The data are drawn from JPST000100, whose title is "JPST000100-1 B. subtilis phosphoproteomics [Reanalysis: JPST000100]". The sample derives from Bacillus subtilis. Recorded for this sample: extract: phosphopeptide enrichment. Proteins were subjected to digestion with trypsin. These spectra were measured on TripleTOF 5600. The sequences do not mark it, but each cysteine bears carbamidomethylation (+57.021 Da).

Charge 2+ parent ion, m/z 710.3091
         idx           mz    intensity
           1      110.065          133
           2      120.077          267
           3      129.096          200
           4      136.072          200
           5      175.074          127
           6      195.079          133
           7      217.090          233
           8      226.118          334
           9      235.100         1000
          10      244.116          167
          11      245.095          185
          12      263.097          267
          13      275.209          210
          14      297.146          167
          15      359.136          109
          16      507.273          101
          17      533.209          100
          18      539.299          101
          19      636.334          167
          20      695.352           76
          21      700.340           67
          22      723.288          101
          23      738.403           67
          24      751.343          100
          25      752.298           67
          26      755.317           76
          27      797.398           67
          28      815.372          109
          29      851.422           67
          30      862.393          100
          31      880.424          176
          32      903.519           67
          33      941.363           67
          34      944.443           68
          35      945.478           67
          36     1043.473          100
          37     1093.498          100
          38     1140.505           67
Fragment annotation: 275.209 is y2+, 245.095 is b2-H2O+, 636.334 is y5-CH4SO+, 359.136 is b3-H2O+, 815.372 is y6+, 1043.473 is y8+, 700.340 is y5+, 1140.505 is y9-NH3+
Putative peptide: DFNVEDYM[Oxidation]DKK
Match confidence: 0.90
Not ruled out: none close
PTMs: oxidation on M8
Bond coverage: 4 of 10
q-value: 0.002
Protein's organism: Bacillus subtilis
Precursor neutral mass: 1418.604 Da